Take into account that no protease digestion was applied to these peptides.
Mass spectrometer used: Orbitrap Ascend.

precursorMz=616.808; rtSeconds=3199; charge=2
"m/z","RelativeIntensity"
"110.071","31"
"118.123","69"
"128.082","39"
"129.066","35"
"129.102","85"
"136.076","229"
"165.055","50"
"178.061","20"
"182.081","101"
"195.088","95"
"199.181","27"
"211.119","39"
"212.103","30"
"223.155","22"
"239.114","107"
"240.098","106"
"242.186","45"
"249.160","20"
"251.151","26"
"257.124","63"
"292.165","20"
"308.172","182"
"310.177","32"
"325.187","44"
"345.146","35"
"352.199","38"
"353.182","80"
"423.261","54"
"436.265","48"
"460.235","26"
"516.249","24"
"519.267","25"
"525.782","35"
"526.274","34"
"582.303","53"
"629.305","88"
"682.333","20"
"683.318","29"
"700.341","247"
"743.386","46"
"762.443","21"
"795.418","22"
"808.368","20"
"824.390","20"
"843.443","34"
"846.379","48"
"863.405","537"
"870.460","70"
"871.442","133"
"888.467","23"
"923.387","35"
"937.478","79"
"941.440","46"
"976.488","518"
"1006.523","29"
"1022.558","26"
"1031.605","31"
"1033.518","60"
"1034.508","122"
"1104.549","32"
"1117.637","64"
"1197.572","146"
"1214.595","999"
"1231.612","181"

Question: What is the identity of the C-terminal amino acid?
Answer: Y, that is, tyrosine.

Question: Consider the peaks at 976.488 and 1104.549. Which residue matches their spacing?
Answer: A residue mass of 128.059, that of glutamine (Q), matches the observed gap of 128.061.

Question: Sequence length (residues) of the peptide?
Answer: The peptide is 9 residues long.

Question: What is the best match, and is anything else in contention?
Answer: QQIYARQYY
Certainty: almost certain

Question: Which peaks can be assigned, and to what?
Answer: 182.081 -> y1 | 345.146 -> y2 | 629.305 -> y4 | 700.341 -> y5 | 863.405 -> y6 | 976.488 -> y7 | 1104.549 -> y8 | 257.124 -> b2 | 888.467 -> b7 | 526.274 -> b8(2+) | 683.318 -> y5-17 | 846.379 -> y6-17 | 239.114 -> b2-18 | 240.098 -> b2-17 | 352.199 -> b3-18 | 353.182 -> b3-17 | 516.249 -> b4-17 | 743.386 -> b6-17 | 870.460 -> b7-18 | 871.442 -> b7-17 | 1033.518 -> b8-18 | 1034.508 -> b8-17 | 519.267 -> internal YARQ | 136.076 -> Y immonium

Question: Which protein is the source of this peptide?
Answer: Homocysteine-responsive endoplasmic reticulum-resident ubiquitin-like domain member 1 protein (HERPUD1, Q15011), residues 174 to 182.

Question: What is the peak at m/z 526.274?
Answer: m/z 526.274 is labelled b8(2+), which refers to the first 8 residues (QQIYARQY), charge 2+.

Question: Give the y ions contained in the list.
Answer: y1, y2, y4, y5, y6, y7 and y8.

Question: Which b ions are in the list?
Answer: b2, b7 and b8.